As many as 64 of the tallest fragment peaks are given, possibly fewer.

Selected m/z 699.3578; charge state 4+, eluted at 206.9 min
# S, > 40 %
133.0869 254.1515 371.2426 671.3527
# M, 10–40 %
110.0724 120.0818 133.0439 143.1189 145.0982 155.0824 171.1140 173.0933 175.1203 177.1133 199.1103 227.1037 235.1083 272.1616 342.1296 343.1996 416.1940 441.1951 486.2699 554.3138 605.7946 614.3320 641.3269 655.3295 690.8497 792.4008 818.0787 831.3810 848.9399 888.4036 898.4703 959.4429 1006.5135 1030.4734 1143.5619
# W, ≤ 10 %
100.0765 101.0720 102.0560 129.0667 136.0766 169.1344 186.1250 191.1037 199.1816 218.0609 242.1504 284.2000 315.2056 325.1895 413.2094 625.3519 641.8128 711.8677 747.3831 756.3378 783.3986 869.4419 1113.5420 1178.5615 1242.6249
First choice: ATVAPEDVSEVIFGHVLAAGC[Carbamidomethyl]GQN[Deamidated]PVR, confident
PTMs: carbamidomethylation on C21 and deamidation on N24
Molecular formula: C121H192N34O40S
Monoisotopic mass: 2793.3756 Da
Explained intensity: 74%
Bonds covered: 19 of 26
Species: Homo sapiens
Measured neutral mass: 2793.402 Da
Fragment assignments:
y1	175.1203
y3	371.2426
y3²⁺	186.1250
y4	486.2699
y5	614.3320
y6	671.3527
y7	831.3810
y7²⁺	416.1940
y8	888.4036
y9	959.4429
y10	1030.4734
y11	1143.5619
y12	1242.6249
y15²⁺	792.4008
y16²⁺	848.9399
y17²⁺	898.4703
y19²⁺	1006.5135
y21²⁺	1113.5420
y23³⁺	818.0787
b2	173.0933
b3	272.1616
b4	343.1996
b8	783.3986
b2-H2O	155.0824
b3-H2O	254.1515
b4-H2O	325.1895
a2	145.0982
a4	315.2056
int(AG)	129.0667
int(VA-CO)	143.1189
int(VA)	171.1140
int(PE-CO)	199.1103
int(GC[Carbamidomethyl])	218.0609
int(PE)	227.1037
int(VLA)	284.2000
int(PED)	342.1296
Q immonium	101.0720
E immonium	102.0560
H immonium	110.0724
F immonium	120.0818
C(cam) immonium	133.0439

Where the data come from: The sample is from Homo sapiens. Sample details: method: Q Exactive, LC-MS/MS. Proteolysis was carried out with trypsin. Acquired with HCD fragmentation.